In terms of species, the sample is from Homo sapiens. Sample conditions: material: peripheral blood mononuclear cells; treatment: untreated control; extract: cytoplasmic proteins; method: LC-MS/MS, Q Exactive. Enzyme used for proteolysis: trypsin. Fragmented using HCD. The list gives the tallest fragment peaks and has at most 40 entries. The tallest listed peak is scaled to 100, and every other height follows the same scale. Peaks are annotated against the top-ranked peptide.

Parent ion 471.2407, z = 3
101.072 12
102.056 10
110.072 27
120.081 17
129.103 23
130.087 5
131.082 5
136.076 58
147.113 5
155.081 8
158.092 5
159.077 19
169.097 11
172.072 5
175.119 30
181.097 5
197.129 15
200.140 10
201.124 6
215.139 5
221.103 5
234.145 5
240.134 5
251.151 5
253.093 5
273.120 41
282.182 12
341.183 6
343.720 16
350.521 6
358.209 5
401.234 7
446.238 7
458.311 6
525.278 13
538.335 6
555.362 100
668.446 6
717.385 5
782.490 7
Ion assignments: {"y1": 175.119, "y5^2+": 343.720, "y6^2+": 401.234, "y1-NH3": 158.092, "y8-NH3^2+": 525.278, "a2": 155.081, "imm(Q)": 101.072, "imm(E)": 102.056, "imm(H)": 110.072, "imm(Y)": 136.076}
Peptide call: (pyro)-QAYQHDLERLR
Probability correct: 0.90
Mods: cyclisation to pyroglutamate on the N-terminus | Calculated monoisotopic mass: 1410.7004 Da | Share of listed intensity explained: 34% | From protein: Rho guanine nucleotide exchange factor 18 (ARHGEF18, Q6ZSZ5) | Location: 1114-1124 | Organism: Homo sapiens | Residues whose order the peaks leave open: Q1-H5, L7-L10